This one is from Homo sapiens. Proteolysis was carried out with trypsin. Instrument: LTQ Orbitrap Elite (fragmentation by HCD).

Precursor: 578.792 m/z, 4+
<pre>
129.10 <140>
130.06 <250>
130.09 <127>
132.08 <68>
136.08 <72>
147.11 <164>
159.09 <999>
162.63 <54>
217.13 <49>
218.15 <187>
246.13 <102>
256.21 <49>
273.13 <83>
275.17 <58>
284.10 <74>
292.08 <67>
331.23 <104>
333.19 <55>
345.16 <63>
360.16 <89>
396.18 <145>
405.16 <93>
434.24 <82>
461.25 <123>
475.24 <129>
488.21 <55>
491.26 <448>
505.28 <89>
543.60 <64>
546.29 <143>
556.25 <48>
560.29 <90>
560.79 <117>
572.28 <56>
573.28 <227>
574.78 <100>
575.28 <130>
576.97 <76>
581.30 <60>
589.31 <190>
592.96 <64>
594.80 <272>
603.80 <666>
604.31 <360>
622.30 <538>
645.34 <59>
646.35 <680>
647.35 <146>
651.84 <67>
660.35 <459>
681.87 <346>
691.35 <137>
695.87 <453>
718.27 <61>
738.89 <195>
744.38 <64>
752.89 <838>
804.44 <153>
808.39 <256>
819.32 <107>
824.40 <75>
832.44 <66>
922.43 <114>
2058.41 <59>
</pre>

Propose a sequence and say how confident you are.
RLGMDGYRGISLANWMC[+57.0215]LAK, probability 99%

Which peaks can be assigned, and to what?
- y1, 147.11
- y2, 218.15
- y3, 331.23
- y4, 491.26
- y5, 622.30
- y6, 808.39
- y7, 922.43
- b5, 573.28
- b8^2+, 475.24
- b10^2+, 560.29
- b11^2+, 603.80
- b12^2+, 660.35
- b13^2+, 695.87
- b14^2+, 752.89
- y1-18, 129.10
- y1-17, 130.09
- y6-17^2+, 396.18
- b5-17, 556.25
- b11-18^2+, 594.80
- b12-17^2+, 651.84
- b14-17^2+, 744.38
- internal-MC[+57.0215], 292.08
- internal-C[+57.0215]LA, 345.16
- internal-MC[+57.0215]L, 405.16
- immonium Y, 136.08
- immonium W, 159.09
- b10^2+ isotope, 560.79

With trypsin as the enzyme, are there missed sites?
Yes: after R1 and R8 (2 in all).